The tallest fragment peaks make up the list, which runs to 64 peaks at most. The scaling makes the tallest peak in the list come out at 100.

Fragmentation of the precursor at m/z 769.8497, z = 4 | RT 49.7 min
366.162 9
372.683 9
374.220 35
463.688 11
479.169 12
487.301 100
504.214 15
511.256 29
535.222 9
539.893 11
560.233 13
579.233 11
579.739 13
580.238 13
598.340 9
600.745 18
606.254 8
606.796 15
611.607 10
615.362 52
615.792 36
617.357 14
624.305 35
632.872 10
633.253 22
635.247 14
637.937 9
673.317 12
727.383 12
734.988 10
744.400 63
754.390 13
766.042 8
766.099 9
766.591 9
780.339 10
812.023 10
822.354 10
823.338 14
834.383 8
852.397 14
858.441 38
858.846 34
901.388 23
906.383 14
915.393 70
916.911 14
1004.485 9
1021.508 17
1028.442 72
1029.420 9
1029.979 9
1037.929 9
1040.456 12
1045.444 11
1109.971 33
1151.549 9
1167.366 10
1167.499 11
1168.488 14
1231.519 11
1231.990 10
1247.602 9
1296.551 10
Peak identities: 487.301 [y4], 615.362 [y5], 744.400 [y6], 858.441 [y7], 1021.508 [y8], 511.256 [y8++], 1247.602 [y10], 624.305 [y10++], 579.233 [b9++], 858.846 [b14++], 915.393 [b15++], 1028.442 [b17++], 1109.971 [b18++], 1231.519 [b20++], 1004.485 [y8-NH3], 615.792 [y10-NH3++], 906.383 [b15-H2O++], 366.162 [int PHM], 633.253 [int PEYNE], 579.739 [b9++ M+1], 580.238 [b9++ M+2]
Proposed peptides:
1. LAPHMC[Carbamidomethyl]C[Carbamidomethyl]TWSNKDDLPEYNEQLAQR (fairly confident)
Chemical formula: C130H198N38O43S3
Monoisotopic mass: 3075.3637 Da
Precursor error: +1.9 ppm
Matched intensity: 57%
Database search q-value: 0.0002
Measured neutral mass: 3075.370 Da
Order not shown by the fragments: L1-W9, S10-D14, P16-E17, L22-R25

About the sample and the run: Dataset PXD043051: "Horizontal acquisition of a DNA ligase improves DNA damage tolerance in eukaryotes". Sample: Adineta vaga. Conditions of this sample: material: whole animal soluble protein extract. Digestion protease: trypsin. These spectra were measured on timsTOF Pro.